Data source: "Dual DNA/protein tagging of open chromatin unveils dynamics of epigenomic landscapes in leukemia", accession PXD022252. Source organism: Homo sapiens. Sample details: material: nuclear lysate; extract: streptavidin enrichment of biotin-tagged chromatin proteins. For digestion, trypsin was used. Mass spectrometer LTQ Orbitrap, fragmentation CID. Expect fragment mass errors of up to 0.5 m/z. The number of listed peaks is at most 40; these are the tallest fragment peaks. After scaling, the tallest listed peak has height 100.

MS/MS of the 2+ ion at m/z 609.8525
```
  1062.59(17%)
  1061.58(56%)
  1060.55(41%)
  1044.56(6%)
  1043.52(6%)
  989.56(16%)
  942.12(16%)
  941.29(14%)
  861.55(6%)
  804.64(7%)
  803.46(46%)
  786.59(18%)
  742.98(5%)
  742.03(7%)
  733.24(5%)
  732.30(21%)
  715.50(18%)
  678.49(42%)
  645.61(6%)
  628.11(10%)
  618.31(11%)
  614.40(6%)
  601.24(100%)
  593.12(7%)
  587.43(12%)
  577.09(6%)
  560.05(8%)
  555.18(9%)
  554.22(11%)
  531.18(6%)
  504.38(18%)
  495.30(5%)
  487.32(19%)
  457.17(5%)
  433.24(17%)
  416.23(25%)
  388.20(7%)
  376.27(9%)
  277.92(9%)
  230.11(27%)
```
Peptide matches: {"[+229.1629]-WANNAGK[+229.1629]": "99%"}
PTMs: a TMT 6/10/11-plex tag on the N-terminus and a TMT 6/10/11-plex tag on K7
Molecular formula: C49[13C]8H89N13[15N]2O14
Calculated monoisotopic mass: 1217.6923 Da
Precursor error: -1.5 ppm
Intensity explained: 33%
Bonds covered: 6 of 6
From protein: Mediator of RNA polymerase II transcription subunit 14 (MED14, O60244)
Location: 105-111
Species: Homo sapiens
Neutral mass: 1217.690 Da
Order not fixed by the main ion series: none
Identified fragments:
y1: 376.27
a1: 388.20
b1: 416.23
y2: 433.24
b2: 487.32
y3: 504.38
y4: 618.31
b4: 715.50
y5: 732.30
y5 M+1: 733.24
b5: 786.59
y6: 803.46
y6 M+1: 804.64